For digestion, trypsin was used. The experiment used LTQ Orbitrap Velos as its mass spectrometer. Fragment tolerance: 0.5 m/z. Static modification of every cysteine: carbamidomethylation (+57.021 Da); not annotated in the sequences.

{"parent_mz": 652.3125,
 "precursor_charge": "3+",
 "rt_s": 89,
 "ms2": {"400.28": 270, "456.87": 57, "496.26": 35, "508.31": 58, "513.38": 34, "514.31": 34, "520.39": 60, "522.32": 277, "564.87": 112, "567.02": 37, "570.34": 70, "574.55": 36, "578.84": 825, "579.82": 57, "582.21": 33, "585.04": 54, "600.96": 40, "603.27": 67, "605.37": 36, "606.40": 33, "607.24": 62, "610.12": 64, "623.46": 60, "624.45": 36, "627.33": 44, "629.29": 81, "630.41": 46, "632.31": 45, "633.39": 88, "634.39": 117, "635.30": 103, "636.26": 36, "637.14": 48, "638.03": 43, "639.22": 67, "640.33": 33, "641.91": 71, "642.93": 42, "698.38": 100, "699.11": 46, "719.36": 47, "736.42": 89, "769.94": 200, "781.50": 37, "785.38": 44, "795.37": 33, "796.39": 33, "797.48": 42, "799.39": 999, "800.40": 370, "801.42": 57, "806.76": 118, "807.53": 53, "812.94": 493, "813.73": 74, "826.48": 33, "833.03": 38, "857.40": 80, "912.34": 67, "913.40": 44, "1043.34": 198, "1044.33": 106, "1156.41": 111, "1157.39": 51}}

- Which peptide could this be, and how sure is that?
  HDDFDLNWIPVDAIER (near certain)

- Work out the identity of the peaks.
  799.39 is y7, 578.84 is b9 2+, 800.40 is y7 13C, 522.32 is b8 2+, 400.28 is y7 2+, 769.94 is b13 2+, 1043.34 is b8, 1156.41 is b9, 1044.33 is b8 13C, 857.40 is b7, 603.27 is y5, 456.87 is y8 2+, 1157.39 is b9 13C, 627.33 is b10 2+, 826.48 is b14 2+

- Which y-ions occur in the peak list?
  y5, y7 and y8.

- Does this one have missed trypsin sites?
  Count: 0.